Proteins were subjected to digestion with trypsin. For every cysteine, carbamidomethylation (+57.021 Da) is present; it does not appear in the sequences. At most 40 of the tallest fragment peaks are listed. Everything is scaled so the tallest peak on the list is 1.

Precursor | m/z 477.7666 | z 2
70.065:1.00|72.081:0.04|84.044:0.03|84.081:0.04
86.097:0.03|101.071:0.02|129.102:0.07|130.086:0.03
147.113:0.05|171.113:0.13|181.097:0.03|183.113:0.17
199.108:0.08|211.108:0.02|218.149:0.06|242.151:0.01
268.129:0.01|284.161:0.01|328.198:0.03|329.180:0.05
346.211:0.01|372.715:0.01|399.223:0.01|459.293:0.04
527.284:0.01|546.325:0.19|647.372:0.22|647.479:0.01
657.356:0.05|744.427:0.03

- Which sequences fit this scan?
  [-17.0265]-QVPTSLQAK (0.99)

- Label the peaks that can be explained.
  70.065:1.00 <imm P>|72.081:0.04 <imm V>|84.044:0.03 <a1>|84.081:0.04 <imm K-NH3>
86.097:0.03 <imm L/I>|101.071:0.02 <imm Q>|129.102:0.07 <y1-H2O>|130.086:0.03 <y1-NH3>
147.113:0.05 <y1>|171.113:0.13 <PT-CO internal>|181.097:0.03 <PT-H2O internal>|183.113:0.17 <a2>
199.108:0.08 <PT internal>|211.108:0.02 <b2>|218.149:0.06 <y2>|242.151:0.01 <LQ internal>
268.129:0.01 <unassigned>|284.161:0.01 <unassigned>|328.198:0.03 <y3-H2O>|329.180:0.05 <y3-NH3>
346.211:0.01 <y3>|372.715:0.01 <y7++>|399.223:0.01 <PTSL internal>|459.293:0.04 <y4>
527.284:0.01 <PTSLQ internal>|546.325:0.19 <y5>|647.372:0.22 <y6>|647.479:0.01 <unassigned>
657.356:0.05 <unassigned>|744.427:0.03 <y7>

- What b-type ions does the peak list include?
  b2.